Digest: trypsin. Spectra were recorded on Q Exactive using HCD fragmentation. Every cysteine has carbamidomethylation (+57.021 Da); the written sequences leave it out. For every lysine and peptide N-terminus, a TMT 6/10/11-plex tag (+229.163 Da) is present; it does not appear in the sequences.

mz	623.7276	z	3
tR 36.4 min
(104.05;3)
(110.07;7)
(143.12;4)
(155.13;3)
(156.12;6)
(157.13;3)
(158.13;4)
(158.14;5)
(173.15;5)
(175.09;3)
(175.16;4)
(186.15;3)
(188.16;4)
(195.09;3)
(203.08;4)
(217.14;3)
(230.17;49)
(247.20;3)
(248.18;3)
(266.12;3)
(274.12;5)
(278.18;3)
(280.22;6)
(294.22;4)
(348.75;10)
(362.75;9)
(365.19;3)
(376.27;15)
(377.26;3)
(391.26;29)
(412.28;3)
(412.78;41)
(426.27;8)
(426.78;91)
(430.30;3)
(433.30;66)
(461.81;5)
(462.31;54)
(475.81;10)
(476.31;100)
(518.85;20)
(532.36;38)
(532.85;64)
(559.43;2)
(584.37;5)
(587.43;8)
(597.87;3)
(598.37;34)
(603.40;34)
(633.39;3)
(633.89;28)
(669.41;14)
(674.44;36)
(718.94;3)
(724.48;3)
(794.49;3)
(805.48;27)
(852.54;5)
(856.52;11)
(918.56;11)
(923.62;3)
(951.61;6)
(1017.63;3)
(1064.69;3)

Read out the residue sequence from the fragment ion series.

Precursor (3+) at m/z 623.7276: neutral mass 1868.161 Da.

We read the y series from the C-terminus, starting from water plus a proton (19.018):
y1 376.27: +357.25 = K(+229.16)
y2 433.30: +57.03 = G
y3 532.36: +99.06 = V
y4 603.40: +71.04 = A
y5 674.44: +71.04 = A
y6 805.48: +131.04 = M
y7 918.56: +113.08 = L/I
y8 1017.63: +99.07 = V
Last y ion to MH+: 851.54 = a gap, left open

b series from the N-terminal end, starting value H+ (1.007):
b1 587.43: +586.42 = K(+229.16) with the terminal +229.16
b2 724.48: +137.05 = H
b 852.54: +128.06 = possibly Q, or A + G
b 951.61: +99.07 = V
b 1064.69: +113.08 = L/I

Sequence with mass gaps: KH<128.06>VLMAAVGK. Each L may be isoleucine.

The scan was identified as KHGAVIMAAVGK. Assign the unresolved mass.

The gap of 128.06 is GA, calculated 128.059.
The whole peptide comes to 1868.164 Da, against 1868.161 measured.

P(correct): 0.99
Annotation:
| m/z | ion |
|---|---|
| 104.05 | immonium M |
| 110.07 | immonium H |
| 175.09 | internal MA-28 |
| 195.09 | internal HG |
| 203.08 | internal MA |
| 230.17 | whole tag |
| 266.12 | internal HGA |
| 274.12 | internal MAA |
| 294.22 | b1^2 |
| 362.75 | b2^2 |
| 365.19 | internal HGAV |
| 376.27 | y1 |
| 391.26 | b3^2 |
| 426.78 | b4^2 |
| 433.30 | y2 |
| 476.31 | b5^2 |
| 532.36 | y3 |
| 532.85 | b6^2 |
| 559.43 | a1 |
| 587.43 | b1 |
| 598.37 | b7^2 |
| 603.40 | y4 |
| 633.89 | b8^2 |
| 669.41 | b9^2 |
| 674.44 | y5 |
| 718.94 | b10^2 |
| 724.48 | b2 |
| 805.48 | y6 |
| 852.54 | b4 |
| 918.56 | y7 |
| 923.62 | a5 |
| 951.61 | b5 |
| 1017.63 | y8 |
| 1064.69 | b6 |